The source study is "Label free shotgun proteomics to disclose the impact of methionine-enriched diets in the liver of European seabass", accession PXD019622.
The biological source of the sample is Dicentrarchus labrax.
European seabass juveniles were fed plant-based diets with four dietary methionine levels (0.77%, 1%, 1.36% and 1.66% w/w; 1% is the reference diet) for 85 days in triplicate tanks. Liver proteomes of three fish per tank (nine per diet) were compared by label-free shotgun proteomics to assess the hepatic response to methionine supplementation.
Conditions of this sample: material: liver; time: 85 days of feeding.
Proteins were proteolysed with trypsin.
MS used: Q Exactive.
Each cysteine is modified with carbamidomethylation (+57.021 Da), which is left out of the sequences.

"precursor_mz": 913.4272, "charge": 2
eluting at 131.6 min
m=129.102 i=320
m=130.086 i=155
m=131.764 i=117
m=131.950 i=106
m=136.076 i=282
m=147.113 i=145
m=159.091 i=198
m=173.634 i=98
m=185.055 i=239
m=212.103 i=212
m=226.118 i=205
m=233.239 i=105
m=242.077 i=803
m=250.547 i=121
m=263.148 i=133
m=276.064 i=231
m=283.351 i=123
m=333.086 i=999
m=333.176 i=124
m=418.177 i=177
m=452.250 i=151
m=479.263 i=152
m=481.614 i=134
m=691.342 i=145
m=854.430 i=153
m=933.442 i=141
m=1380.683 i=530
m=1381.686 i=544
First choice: DCGIPQTAEEFVGQFK
ID confidence: 90%
Other possibilities: none
Molecular formula: C80H120N20O27S | Bonds covered: 6 of 15 | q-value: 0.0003 | Order not shown by the fragments: D1-C2, P5-E9, E10-V12, G13-F15
Ions assigned: 129.102 y(1)-H2O, 130.086 y(1)-NH3, 147.113 y(1), 276.064 b(2), 333.086 b(3), 479.263 y(4), 854.430 y(7), 1380.683 y(12), 1381.686 y(12) isotope